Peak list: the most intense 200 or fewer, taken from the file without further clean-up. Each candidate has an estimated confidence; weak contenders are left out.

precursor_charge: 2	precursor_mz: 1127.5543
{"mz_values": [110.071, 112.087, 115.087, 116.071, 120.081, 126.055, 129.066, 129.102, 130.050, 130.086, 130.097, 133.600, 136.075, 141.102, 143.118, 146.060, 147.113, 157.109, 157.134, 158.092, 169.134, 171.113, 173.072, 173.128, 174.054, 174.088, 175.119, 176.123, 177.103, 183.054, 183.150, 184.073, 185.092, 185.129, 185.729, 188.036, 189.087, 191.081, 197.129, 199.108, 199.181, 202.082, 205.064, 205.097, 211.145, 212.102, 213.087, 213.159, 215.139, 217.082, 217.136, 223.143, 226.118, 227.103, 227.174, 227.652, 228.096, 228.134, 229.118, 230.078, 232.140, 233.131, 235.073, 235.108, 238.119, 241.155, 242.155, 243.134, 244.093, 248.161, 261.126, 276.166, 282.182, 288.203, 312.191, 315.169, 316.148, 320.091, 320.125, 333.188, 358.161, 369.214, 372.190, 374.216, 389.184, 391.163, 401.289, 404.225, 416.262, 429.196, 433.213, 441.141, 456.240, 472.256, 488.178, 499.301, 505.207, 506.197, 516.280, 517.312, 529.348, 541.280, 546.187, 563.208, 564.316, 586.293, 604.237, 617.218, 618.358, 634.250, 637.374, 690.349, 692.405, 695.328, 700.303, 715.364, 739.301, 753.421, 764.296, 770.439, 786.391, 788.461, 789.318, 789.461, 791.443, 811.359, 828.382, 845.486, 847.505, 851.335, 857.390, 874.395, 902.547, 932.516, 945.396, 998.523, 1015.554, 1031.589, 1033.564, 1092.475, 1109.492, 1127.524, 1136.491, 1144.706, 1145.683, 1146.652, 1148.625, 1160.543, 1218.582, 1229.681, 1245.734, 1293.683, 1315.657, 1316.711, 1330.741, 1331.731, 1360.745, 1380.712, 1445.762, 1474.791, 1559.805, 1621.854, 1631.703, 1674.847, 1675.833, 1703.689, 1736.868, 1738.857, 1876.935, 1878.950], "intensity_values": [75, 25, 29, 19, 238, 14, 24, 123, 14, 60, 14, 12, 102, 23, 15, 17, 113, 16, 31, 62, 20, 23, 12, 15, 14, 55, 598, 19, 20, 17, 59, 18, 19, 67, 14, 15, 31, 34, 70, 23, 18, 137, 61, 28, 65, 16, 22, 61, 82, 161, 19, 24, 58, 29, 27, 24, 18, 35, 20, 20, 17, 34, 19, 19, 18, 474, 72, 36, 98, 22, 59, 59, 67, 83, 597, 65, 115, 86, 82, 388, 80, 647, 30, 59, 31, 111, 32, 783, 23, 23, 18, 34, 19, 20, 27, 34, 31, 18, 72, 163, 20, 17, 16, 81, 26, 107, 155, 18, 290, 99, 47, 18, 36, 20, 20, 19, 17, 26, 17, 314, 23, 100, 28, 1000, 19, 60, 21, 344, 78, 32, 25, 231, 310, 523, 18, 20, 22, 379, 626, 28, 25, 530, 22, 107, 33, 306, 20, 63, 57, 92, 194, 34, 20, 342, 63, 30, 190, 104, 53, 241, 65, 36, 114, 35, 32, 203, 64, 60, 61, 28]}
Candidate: [+27.9949]-IVAGFDNESM[+15.9949]LTSGGLTIAGTR [0.90]
Elemental formula: C95H156N26O35S
Intensity explained: 53%
Backbone bonds with an ion: 17 of 21
From protein: Profilin (LOC118273211, I7G0X7)
Residues: 46-67
Species: Spodoptera frugiperda
Observed mass: 2253.094 Da
Residues whose order the peaks leave open: I1-V2, D6-E8, G15-L16
Labelled peaks: imm R-NH3 (112.09); imm F (120.08); int(AG) (129.07); int(VA-CO) (143.12); y1-H2O (157.11); int(IA-CO) (157.13); y1-NH3 (158.09); int(VA) (171.11); y1 (175.12); y1 isotope (176.12); int(GF-CO) (177.10); int(SGG-H2O) (184.07); int(IA) (185.13); int(TS) (189.09); int(LT-H2O) (197.13); int(SGG) (202.08); int(GF) (205.10); a2 (213.16); int(LT) (215.14); int(ES) (217.08); b2-H2O (223.14); int(VAG) (228.13); int(DN) (230.08); int(M[+15.9949]L-CO) (233.13); int(SM[+15.9949]) (235.07); b2 (241.16); int(NE) (244.09); int(M[+15.9949]L) (261.13); y2 (276.17); b3 (312.19); int(SGGL) (315.17); int(GFD) (320.13); y3 (333.19); b4 (369.21); int(AGFD) (391.16); y4 (404.23); y5-H2O (499.30); b5 (516.28); y5 (517.31); y6 (618.36); y8 (788.46); y9 (845.49); b8 (874.40); y10 (932.52); y11-H2O (1015.55); y11 (1033.56); y12 (1146.65); y13-CH4SO (1229.68); y13 (1293.68); y14-CH4SO (1316.71); y14 (1380.71); y15-CH4SO (1445.76); y16-CH4SO (1559.81)

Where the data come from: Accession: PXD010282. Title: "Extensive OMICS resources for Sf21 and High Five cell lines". Species in the dataset: Spodoptera frugiperda and Trichoplusia ni. Proteins were cut into peptides with trypsin. Fragment peaks have been charge-reduced to 1+ wherever their charge could be determined.